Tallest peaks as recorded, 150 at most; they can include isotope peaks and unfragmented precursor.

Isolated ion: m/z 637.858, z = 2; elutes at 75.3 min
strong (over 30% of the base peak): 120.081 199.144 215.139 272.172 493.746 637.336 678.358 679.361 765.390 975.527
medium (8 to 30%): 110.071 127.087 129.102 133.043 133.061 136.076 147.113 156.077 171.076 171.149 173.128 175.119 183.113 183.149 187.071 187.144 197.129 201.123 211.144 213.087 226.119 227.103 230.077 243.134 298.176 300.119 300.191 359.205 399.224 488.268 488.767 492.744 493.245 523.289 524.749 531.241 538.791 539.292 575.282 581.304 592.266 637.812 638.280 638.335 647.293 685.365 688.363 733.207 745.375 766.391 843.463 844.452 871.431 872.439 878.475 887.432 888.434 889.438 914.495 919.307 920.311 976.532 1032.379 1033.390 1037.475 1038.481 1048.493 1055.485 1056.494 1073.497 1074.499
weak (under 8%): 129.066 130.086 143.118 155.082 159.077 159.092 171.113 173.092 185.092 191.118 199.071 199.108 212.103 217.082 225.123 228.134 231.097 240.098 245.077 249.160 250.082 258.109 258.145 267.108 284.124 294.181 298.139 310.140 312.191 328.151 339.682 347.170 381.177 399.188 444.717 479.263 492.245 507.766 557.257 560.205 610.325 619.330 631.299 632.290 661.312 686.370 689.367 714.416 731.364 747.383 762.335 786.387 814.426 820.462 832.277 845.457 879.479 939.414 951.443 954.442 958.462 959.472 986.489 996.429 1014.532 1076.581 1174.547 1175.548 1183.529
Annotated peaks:
156.077 → y1
581.304 → y5
678.358 → y6
339.682 → y6(2+)
765.390 → y7
878.475 → y8
975.527 → y9
488.268 → y9(2+)
1076.581 → y10
538.791 → y10(2+)
199.144 → b2
300.191 → b3
747.383 → y7-H2O
479.263 → y9-H2O(2+)
171.149 → a2
294.181 → TPL-H2O internal
298.176 → VTP internal
312.191 → TPL internal
399.224 → TPLS internal
523.289 → PPTNL internal
110.071 → Imm-H
488.767 → y9(2+)+i
539.292 → y10(2+)+i
679.361 → y6+i
766.391 → y7+i
879.479 → y8+i
976.532 → y9+i
Proposed peptide: VVTPLSPPTNLH, probability 99%
Modified residues: none; Monoisotopic mass: 1273.7030 Da; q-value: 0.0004; Source protein: Fibronectin (FN1, P02751); Organism: Homo sapiens; Cleavage: one end was not made by the enzyme; Residues whose order the peaks leave open: P8-L11

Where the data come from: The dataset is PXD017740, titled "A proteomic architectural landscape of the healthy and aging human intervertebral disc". The sample was sourced from Homo sapiens. The digestion used trypsin. The spectra come from Orbitrap Fusion Lumos, and fragmentation was by HCD.